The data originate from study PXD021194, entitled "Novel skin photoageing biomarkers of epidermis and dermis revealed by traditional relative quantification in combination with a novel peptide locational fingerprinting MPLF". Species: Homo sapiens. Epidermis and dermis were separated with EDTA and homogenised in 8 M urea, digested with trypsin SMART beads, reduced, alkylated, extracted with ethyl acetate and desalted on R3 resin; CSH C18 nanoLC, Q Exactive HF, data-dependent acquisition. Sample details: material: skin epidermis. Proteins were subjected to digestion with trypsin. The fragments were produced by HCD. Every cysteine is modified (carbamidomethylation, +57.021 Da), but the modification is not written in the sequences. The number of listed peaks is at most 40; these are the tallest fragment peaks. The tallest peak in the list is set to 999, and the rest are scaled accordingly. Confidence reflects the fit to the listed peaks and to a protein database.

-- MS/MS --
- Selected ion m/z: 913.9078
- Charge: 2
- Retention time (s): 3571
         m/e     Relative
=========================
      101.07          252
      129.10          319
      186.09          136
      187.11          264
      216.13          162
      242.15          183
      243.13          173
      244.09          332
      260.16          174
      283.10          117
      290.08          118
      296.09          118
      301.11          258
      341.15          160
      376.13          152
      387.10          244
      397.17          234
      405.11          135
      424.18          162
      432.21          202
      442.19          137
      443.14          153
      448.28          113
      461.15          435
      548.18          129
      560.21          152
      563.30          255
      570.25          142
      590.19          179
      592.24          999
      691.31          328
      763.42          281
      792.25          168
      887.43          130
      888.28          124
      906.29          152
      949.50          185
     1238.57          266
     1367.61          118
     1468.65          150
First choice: ETQTECEWTVDTSKL (prob. 0.99)
Theoretical neutral mass: 1825.8040 Da; Mass error: -1.6 ppm; Matched intensity: 23%; Source protein: Desmoplakin (DSP, P15924); Protein positions: 1952-1966; Taxon: Homo sapiens; Cleavage: one end was not made by the enzyme; Order not fixed by the main ion series: E1-Q3, C6-E7, T9-V10, T12-L15
Labelled peaks: 763.42 y7, 1238.57 y10, 563.30 y5, 101.07 immonium Q, 949.50 y8, 341.15 b3-H2O, 1468.65 y12, 442.19 b4-H2O, 1367.61 y11, 448.28 y4